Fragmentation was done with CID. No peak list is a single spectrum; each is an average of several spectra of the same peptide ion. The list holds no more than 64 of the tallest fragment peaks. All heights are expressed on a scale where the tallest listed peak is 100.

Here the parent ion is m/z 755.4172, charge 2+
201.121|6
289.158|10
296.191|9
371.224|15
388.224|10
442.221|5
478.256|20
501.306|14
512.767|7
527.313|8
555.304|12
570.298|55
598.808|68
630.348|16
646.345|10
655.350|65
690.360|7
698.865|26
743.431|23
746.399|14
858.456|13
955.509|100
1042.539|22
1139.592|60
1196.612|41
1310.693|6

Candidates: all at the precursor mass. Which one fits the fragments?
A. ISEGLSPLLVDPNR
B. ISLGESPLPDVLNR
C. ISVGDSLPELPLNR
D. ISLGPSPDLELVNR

Result: D, ISLGPSPDLELVNR.

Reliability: 99%
Interpreted peaks:
| m/z | ion |
|---|---|
| 289.158 | y2 +NR |
| 388.224 | y3 +V |
| 501.306 | y4 +L |
| 630.348 | y5 +E |
| 743.431 | y6 +L |
| 858.456 | y7 +D |
| 955.509 | y8 +P |
| 478.256 | y8++ |
| 1042.539 | y9 +S |
| 1139.592 | y10 +P |
| 570.298 | y10++ |
| 1196.612 | y11 +G |
| 598.808 | y11++ |
| 655.350 | y12++ +L |
| 698.865 | y13++ +S |
| 201.121 | b2 +IS |
| 371.224 | b4 +LG |
| 555.304 | b6 +PS |
| 512.767 | y9-H2O++ |
| 646.345 | y12-H2O++ |
| 296.191 | b3-H2O |
| 527.313 | a6 |
| 746.399 | parent-H2O++ |